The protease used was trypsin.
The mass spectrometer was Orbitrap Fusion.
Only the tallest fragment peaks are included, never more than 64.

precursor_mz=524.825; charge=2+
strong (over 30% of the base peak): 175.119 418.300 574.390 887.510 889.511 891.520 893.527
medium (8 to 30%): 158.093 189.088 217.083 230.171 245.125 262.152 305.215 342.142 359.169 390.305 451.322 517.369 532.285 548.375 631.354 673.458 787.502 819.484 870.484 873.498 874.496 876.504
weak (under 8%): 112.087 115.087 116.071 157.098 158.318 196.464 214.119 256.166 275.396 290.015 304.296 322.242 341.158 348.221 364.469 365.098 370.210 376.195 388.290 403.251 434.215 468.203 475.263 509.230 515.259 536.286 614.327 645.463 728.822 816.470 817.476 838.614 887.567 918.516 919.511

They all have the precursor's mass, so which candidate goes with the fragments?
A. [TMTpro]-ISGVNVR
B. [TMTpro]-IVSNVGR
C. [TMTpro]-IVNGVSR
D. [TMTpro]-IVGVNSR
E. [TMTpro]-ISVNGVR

Answer: D
The b and y ions that match come to 3 for A, 5 for B, 7 for C, 11 for D and 3 for E.

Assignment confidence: confident, 99%
Fragment ions: 574.390 is b3, 418.300 is b1, 175.119 is y1, 631.354 is y6, 359.169 is y3-NH3, 305.215 is intact tag, 673.458 is b4, 532.285 is y5, 517.369 is b2, 390.305 is a1, 787.502 is b5, 158.093 is y1-NH3, 262.152 is y2, 245.125 is y2-NH3, 614.327 is y6-NH3, 376.195 is y3, 475.263 is y4, 645.463 is a4, 370.210 is int VGVN, 515.259 is y5-NH3, 256.166 is int VGV, 112.087 is imm R-NH3